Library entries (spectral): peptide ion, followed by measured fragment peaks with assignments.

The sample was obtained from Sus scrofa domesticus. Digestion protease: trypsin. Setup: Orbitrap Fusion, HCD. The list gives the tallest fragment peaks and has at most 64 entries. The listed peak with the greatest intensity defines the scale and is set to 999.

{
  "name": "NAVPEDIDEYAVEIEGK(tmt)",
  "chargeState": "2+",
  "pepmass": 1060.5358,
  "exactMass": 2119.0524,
  "data": [[117.848, 65], [117.853, 32], [158.092, 125, "a2"], [173.149, 34], [173.494, 276], [175.119, 87], [176.159, 37], [186.087, 101, "b2"], [199.107, 46], [201.123, 37], [226.118, 101], [227.102, 59], [230.170, 588, "whole tag"], [248.180, 94], [268.129, 38, "b3-NH3"], [285.156, 102, "b3"], [329.181, 46], [342.129, 187, "PED internal"], [343.254, 59], [365.239, 34], [372.187, 55], [376.275, 737, "y1"], [398.167, 36], [427.219, 64], [433.297, 142, "y2"], [441.209, 213], [455.213, 45, "PEDI internal"], [459.219, 111], [475.225, 58], [489.359, 416], [554.292, 129], [562.340, 113, "y3"], [570.239, 70, "PEDID internal"], [580.281, 60], [600.317, 138], [602.443, 211], [609.307, 57], [654.316, 36], [675.423, 80, "y4"], [681.328, 100], [689.359, 52], [689.475, 249], [709.324, 280], [722.390, 43], [804.465, 166, "y5"], [817.534, 104], [822.407, 231], [831.496, 37], [901.516, 37], [903.534, 112, "y6"], [930.616, 141], [961.530, 32], [974.569, 111, "y7"], [999.638, 46], [1010.529, 72], [1017.649, 999], [1034.485, 66], [1042.644, 91], [1043.628, 456], [1052.027, 32, "p-NH3++"], [1086.588, 169], [1137.628, 52, "y8"], [1263.511, 35], [1298.669, 131]]
}
Probability correct: 0.99